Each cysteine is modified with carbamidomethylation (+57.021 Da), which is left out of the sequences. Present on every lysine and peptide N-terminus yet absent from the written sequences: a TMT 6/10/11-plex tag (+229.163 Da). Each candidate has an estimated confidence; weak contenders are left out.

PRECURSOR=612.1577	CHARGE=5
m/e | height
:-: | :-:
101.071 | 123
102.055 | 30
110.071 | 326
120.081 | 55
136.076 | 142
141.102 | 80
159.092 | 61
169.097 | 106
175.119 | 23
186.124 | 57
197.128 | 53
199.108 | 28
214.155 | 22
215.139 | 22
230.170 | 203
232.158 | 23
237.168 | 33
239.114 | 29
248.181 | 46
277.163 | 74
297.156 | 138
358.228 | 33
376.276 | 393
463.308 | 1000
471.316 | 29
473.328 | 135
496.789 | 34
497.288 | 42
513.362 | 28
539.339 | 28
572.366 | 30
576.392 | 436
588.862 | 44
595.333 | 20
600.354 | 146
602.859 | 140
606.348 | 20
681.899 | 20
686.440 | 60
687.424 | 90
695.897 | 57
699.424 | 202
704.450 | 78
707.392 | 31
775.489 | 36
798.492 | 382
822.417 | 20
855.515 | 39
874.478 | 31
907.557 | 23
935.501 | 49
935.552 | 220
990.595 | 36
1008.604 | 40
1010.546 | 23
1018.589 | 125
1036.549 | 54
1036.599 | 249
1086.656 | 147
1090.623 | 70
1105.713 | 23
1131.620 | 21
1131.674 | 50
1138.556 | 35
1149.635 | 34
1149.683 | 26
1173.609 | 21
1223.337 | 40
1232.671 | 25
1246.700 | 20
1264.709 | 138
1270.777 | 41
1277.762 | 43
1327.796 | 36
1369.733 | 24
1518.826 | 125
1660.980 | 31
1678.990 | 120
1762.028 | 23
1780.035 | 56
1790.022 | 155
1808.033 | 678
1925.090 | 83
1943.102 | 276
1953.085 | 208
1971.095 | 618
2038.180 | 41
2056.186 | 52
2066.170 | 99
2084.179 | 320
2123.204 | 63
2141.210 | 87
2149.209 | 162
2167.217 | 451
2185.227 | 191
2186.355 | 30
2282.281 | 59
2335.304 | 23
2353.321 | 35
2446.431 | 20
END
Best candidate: QLEVVHTLDGKEYITPAQISK
Estimated probability: 99%
Modified residues: only the fixed ones | Calculated mass: 3055.7526 Da | Matched intensity: 79% | Bond coverage: 19 of 20 | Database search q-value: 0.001 | Source protein: E3 UFM1-protein ligase 1 (UFL1, O94874) | Stretches of unproven order: G10-K11
Peak identities:
m/z 376.276: y1 +K
m/z 463.308: y2 +S
m/z 232.158: y2++
m/z 576.392: y3 +I
m/z 704.450: y4 +Q
m/z 775.489: y5 +A
m/z 358.228: b1 +Q
m/z 471.316: b2 +L
m/z 600.354: b3 +E
m/z 699.424: b4 +V
m/z 798.492: b5 +V
m/z 935.552: b6 +H
m/z 1036.599: b7 +T
m/z 1149.683: b8 +L
m/z 1264.709: b9 +D
m/z 1678.990: b11 +GK
m/z 1808.033: b12 +E
m/z 1971.095: b13 +Y
m/z 2084.179: b14 +I
m/z 2185.227: b15 +T
m/z 2282.281: b16 +P
m/z 2353.321: b17 +A
m/z 686.440: y4-H2O
m/z 687.424: y4-NH3
m/z 855.515: y6-NH3
m/z 1018.589: b7-H2O
m/z 1131.674: b8-H2O
m/z 1246.700: b9-H2O
m/z 1660.980: b11-H2O
m/z 1790.022: b12-H2O
m/z 1953.085: b13-H2O
m/z 2066.170: b14-H2O
m/z 2167.217: b15-H2O
m/z 2335.304: b17-H2O
m/z 1232.671: b18-NH3++
m/z 572.366: a3
m/z 907.557: a6
m/z 1008.604: a7
m/z 1780.035: a12
m/z 1943.102: a13
m/z 2056.186: a14
m/z 141.102: internal PA-CO
m/z 169.097: internal PA
m/z 197.128: internal TL-H2O
m/z 199.108: internal TP
m/z 215.139: internal TL
m/z 239.114: internal HT
m/z 297.156: internal PAQ
m/z 707.392: internal GKEY
m/z 101.071: Q immonium
m/z 102.055: E immonium
m/z 110.071: H immonium
m/z 136.076: Y immonium
m/z 230.170: cleaved tag

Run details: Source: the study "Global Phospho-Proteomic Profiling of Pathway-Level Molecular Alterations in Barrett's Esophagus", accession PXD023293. The biological source of the sample is Homo sapiens. Protein cleavage by trypsin. Acquired on Q Exactive HF-X. These are deconvoluted peaks, so an ion of higher charge, the precursor included, can appear at its 1+ m/z.